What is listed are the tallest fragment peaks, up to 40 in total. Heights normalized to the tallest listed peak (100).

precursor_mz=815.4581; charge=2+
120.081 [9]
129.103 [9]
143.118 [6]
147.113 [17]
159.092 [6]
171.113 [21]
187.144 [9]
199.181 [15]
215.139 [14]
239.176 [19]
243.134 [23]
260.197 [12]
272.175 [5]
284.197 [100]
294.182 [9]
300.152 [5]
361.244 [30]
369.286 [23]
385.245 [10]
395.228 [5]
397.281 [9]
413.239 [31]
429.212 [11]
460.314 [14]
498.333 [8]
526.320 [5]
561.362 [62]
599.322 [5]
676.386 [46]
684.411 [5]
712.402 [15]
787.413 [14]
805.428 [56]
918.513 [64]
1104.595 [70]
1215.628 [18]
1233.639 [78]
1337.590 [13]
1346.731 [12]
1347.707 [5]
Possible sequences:
1. LGLIEWLEN(deam)TVTLK | 99%
Monoisotopic mass: 1628.9025 Da
Precursor error: -0.5 ppm
Bond coverage: 12 of 13
Source protein: DNA-dependent protein kinase catalytic subunit (PRKDC, P78527)
Protein's organism: Homo sapiens
Precursor neutral mass: 1628.902 Da
Order taken from the database: L1-G2
Labelled peaks: 129.10 y1-H2O | 143.12 a2 | 147.11 y1 | 159.09 immonium W | 171.11 b2 | 187.14 internal TL-CO | 215.14 internal TL | 243.13 internal IE | 260.20 y2 | 284.20 b3 | 361.24 y3 | 369.29 a4 | 397.28 b4 | 413.24 internal GLIE | 429.21 internal IEW | 460.31 y4 | 526.32 b5 | 561.36 y5 | 676.39 y6 | 684.41 a6 | 712.40 b6 | 787.41 y7-H2O | 805.43 y7 | 918.51 y8 | 1104.60 y9 | 1215.63 y10-H2O | 1233.64 y10 | 1346.73 y11

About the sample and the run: Species of origin: Homo sapiens. Protease: trypsin. MS/MS fragmentation: HCD.